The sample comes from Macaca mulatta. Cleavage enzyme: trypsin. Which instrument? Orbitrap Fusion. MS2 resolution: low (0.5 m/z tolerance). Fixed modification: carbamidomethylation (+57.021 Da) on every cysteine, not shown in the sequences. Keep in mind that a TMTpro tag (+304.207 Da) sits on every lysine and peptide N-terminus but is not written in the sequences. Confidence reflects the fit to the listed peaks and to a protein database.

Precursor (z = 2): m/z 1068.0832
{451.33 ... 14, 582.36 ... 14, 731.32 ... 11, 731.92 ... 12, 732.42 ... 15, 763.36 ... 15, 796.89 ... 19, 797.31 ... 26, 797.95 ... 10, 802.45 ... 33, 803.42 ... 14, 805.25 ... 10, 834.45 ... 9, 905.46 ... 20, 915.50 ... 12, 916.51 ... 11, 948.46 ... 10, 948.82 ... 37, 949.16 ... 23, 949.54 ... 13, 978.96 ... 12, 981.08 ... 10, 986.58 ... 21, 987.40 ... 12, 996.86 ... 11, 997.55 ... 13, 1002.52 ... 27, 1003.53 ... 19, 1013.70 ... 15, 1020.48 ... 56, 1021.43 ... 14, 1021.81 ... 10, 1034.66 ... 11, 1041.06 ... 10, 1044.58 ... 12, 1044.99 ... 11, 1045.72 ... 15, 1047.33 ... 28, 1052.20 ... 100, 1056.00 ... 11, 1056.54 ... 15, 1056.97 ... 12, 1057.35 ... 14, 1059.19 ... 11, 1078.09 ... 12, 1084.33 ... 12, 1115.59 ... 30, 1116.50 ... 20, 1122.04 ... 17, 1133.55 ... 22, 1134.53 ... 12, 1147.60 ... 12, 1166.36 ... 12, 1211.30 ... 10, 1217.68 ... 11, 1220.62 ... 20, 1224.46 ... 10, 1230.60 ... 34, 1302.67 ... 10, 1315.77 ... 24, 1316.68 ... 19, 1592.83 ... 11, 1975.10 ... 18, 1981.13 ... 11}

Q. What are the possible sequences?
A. TVEEAADLSLGYMK (0.99)

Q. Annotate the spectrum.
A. 451.33: y1; 582.36: y2; 763.36: b4; 802.45: y4; 803.42: y4 M+1; 834.45: b5; 905.46: b6; 915.50: y5; 1002.52: y6; 1003.53: y6 M+1; 1020.48: b7; 1021.43: b7 M+1; 1059.19: precursor-H2O++; 1115.59: y7 or b8-H2O; 1133.55: b8; 1134.53: b8 M+1; 1220.62: b9; 1230.60: y8

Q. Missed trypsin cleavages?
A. There are none.

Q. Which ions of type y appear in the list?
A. y1, y2, y4, y5, y6 and y8.